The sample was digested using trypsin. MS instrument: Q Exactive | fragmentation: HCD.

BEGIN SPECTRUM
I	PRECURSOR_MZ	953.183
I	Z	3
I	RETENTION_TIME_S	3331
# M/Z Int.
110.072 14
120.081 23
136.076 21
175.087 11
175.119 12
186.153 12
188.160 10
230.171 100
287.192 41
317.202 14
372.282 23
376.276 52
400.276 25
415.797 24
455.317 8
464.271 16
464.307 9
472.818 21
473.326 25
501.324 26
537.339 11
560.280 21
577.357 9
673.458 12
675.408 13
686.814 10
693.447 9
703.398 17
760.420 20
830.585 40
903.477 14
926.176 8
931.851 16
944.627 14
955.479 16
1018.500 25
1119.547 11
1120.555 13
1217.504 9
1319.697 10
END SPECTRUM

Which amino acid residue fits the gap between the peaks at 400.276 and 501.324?
Taking the difference yields 101.048, in agreement with threonine (T), residue mass 101.048.

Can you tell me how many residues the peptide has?
Number of residues: 18.

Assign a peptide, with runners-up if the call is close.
{"(tmt)-GITW(ox)GEETLM(ox)EYLENPK(tmt)K(tmt)": 0.90}

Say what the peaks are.
136.076 (immonium Y), 230.171 (intact tag), 287.192 (b1), 372.282 (a2), 376.276 (y1), 400.276 (b2), 415.797 (y3^2), 455.317 (PK(tmt) internal), 464.307 (y4-17^2), 472.818 (y4^2), 473.326 (a3), 501.324 (b3), 537.339 (y5^2), 675.408 (y7^2), 703.398 (b4), 760.420 (b5), 830.585 (y3), 931.851 (precursor-64^3), 944.627 (y4), 1018.500 (b7), 1119.547 (b8), 1120.555 (b8 isotope)

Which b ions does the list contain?
b1, b2, b3, b4, b5, b7 and b8.

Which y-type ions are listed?
y1, y3, y4, y5 and y7.

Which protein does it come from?
Cytochrome c (CYCS, P62894, Bos taurus), residues 57 to 74.

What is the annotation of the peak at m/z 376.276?
m/z 376.276 is due to y1, that is, the last residue (K), charge 1+.